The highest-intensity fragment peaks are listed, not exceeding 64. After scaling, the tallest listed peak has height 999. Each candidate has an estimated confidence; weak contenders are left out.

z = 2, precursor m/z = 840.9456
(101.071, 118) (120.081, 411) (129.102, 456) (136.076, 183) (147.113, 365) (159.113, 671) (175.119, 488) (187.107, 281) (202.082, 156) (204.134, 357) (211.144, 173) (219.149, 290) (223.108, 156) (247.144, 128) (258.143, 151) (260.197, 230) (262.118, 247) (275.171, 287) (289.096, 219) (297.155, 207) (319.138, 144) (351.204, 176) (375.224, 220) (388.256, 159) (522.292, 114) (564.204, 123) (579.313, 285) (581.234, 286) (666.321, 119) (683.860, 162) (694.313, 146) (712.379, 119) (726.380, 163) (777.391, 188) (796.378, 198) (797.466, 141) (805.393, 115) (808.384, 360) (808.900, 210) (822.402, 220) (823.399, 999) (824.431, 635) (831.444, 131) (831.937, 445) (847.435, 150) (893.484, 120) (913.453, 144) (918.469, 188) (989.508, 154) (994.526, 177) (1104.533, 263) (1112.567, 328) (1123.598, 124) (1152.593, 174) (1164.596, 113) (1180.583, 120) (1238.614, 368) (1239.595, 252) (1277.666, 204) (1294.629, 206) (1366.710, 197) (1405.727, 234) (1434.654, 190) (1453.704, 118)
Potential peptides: {"NSIKDTEQTLSLFGK": 0.99}
Modified residues: none; Formula: C73H121N19O26; Calculated mass: 1679.8730 Da; Precursor mass error: +2.2 ppm; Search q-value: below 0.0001
Assigned peaks:
(101.071, 118)[immonium Q] (120.081, 411)[immonium F] (129.102, 456)[y(1)-H2O+] (136.076, 183)[?] (147.113, 365)[y(1)+] (159.113, 671)[?] (175.119, 488)[?] (187.107, 281)[y(2)-NH3+] (202.082, 156)[b(2)+] (204.134, 357)[y(2)+] (211.144, 173)[?] (219.149, 290)[?] (223.108, 156)[?] (247.144, 128)[?] (258.143, 151)[?] (260.197, 230)[?] (262.118, 247)[?] (275.171, 287)[?] (289.096, 219)[?] (297.155, 207)[b(3)-H2O+] (319.138, 144)[?] (351.204, 176)[y(3)+] (375.224, 220)[?] (388.256, 159)[?] (522.292, 114)[?] (564.204, 123)[?] (579.313, 285)[?] (581.234, 286)[?] (666.321, 119)[?] (683.860, 162)[y(12)++] (694.313, 146)[?] (712.379, 119)[?] (726.380, 163)[?] (777.391, 188)[?] (796.378, 198)[?] (797.466, 141)[?] (805.393, 115)[?] (808.384, 360)[?] (808.900, 210)[?] (822.402, 220)[?] (823.399, 999)[?] (824.431, 635)[?] (831.444, 131)[?] (831.937, 445)[precursor-H2O++] (847.435, 150)[?] (893.484, 120)[?] (913.453, 144)[?] (918.469, 188)[?] (989.508, 154)[?] (994.526, 177)[?] (1104.533, 263)[?] (1112.567, 328)[b(10)-H2O+] (1123.598, 124)[y(10)+] (1152.593, 174)[?] (1164.596, 113)[?] (1180.583, 120)[?] (1238.614, 368)[y(11)+] (1239.595, 252)[?] (1277.666, 204)[?] (1294.629, 206)[?] (1366.710, 197)[y(12)+] (1405.727, 234)[?] (1434.654, 190)[?] (1453.704, 118)[?]

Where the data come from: Peptides were produced with trypsin as the protease. Mass spectrometer: Orbitrap Exploris 480. Fragmentation method: HCD.